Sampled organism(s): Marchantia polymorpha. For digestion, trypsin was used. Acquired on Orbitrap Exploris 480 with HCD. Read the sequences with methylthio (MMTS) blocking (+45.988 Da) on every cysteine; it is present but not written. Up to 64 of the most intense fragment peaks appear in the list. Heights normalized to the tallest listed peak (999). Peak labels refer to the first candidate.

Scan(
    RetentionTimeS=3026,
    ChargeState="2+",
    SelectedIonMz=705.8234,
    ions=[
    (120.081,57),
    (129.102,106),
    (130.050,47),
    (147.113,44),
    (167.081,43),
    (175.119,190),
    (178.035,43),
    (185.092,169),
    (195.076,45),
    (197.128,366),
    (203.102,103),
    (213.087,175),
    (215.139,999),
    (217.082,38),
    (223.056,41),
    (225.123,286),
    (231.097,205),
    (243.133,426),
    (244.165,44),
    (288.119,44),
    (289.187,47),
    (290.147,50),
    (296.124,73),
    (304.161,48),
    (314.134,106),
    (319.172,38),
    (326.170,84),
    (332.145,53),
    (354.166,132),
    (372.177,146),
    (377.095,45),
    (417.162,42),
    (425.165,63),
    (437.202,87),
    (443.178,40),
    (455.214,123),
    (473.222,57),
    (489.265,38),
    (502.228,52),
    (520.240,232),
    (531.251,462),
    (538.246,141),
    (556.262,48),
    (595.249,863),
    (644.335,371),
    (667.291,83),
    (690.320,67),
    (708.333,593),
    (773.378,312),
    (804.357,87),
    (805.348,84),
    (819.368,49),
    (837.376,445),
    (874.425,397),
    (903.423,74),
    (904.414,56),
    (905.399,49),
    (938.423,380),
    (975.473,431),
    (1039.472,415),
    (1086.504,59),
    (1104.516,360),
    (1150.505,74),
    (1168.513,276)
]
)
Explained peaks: 175.119 = y1 +R | 304.161 = y2 +E | 595.249 = y5 +GSM(ox) | 708.333 = y6 +L | 837.376 = y7 +E | 938.423 = y8 +T | 1039.472 = y9 +T | 520.240 = y9++ | 1168.513 = y10 +E | 243.133 = b2 +EL | 372.177 = b3 +E | 473.222 = b4 +T | 531.251 = y5-CH4SO | 644.335 = y6-CH4SO | 690.320 = y6-H2O | 773.378 = y7-CH4SO | 819.368 = y7-H2O | 874.425 = y8-CH4SO | 975.473 = y9-CH4SO | 1104.516 = y10-CH4SO | 1150.505 = y10-H2O | 225.123 = b2-H2O | 354.166 = b3-H2O | 455.214 = b4-H2O | 556.262 = b5-H2O | 215.139 = a2 | 185.092 = internal TT-H2O | 203.102 = internal TT | 213.087 = internal ET-H2O | 231.097 = internal ET | 314.134 = internal ETT-H2O | 332.145 = internal ETT
Candidate: ELETTELGSM(ox)ER
Confidence: 99%
Elemental formula: C56H95N15O25S; Theoretical neutral mass: 1409.6344 Da; Measured neutral mass: 1409.632 Da; Order taken from the database: E1-L2, G8-M10